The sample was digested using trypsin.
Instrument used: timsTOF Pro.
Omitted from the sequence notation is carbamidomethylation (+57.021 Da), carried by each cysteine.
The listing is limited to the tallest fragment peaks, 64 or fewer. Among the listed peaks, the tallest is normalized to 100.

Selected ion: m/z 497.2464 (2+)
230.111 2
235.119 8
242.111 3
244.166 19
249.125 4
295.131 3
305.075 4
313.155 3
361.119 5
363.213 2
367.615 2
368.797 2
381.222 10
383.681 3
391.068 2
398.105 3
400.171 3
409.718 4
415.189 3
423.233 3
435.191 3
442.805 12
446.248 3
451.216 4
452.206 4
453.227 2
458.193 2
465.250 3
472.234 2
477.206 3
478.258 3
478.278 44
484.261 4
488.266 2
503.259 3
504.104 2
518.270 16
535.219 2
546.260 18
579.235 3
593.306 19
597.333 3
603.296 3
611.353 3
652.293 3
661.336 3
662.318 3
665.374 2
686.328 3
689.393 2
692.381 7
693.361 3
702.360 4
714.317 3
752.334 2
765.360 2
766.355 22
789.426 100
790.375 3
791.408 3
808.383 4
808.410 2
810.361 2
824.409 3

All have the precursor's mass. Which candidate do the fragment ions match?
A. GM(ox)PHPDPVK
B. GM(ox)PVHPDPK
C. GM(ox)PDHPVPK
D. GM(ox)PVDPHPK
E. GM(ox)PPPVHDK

Answer: D
Matching the b and y ions to the spectrum gives 2 for A, 4 for B, 3 for C, 6 for D and 2 for E.

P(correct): 99%
Explained peaks: 789.43 (y7); 478.28 (y4); 244.17 (y2); 593.31 (y5); 381.22 (y3); 235.12 (internal-PH); 692.38 (y6); 415.19 (b8-H2O++); 465.25 (parent-CH4SO++); 686.33 (b7-CH4SO); 363.21 (y3-H2O)